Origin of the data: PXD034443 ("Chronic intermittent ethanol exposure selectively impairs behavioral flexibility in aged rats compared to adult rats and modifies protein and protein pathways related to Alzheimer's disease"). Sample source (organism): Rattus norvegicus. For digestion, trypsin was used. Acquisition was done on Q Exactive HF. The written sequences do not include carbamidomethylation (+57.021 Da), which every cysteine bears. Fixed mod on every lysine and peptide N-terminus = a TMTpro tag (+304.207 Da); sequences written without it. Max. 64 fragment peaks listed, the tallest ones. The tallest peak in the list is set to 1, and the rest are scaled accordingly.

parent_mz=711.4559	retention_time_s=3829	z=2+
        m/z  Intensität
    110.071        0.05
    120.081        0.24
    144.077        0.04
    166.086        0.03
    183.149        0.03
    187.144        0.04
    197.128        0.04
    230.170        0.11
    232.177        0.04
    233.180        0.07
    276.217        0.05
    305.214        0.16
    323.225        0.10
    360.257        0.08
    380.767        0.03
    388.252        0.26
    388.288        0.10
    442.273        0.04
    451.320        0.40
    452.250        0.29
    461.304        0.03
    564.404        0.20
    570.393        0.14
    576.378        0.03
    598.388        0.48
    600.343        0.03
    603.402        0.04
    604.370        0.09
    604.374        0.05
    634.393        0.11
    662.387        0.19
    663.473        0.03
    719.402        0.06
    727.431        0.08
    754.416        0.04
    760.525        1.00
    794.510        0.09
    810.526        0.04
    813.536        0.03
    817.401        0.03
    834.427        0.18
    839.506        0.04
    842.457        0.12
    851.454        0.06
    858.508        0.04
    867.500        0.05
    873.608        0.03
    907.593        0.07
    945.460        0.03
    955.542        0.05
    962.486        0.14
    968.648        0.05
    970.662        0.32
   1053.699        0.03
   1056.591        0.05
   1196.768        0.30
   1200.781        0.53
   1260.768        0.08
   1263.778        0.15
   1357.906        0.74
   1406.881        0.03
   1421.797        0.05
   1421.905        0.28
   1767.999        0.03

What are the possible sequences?
M[Oxidation]PIPVIK, confident, 99%

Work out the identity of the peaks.
305.21 = whole tag, 380.77 = y4++, 451.32 = y1, 452.25 = b1, 564.40 = y2, 598.39 = b3-CH4SO, 634.39 = a3, 662.39 = b3, 663.47 = y3, 760.53 = y4, 794.51 = b5-CH4SO, 858.51 = b5, 873.61 = y5, 907.59 = b6-CH4SO, 970.66 = y6, 1421.91 = prec

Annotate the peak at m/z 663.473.
The m/z 663.473 peak is y3, meaning the last 3 residues (VIK), charge 1+.

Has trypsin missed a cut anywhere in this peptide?
Zero.

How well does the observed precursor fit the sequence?
m/z (calc) = 711.4559; error = 0.0 ppm.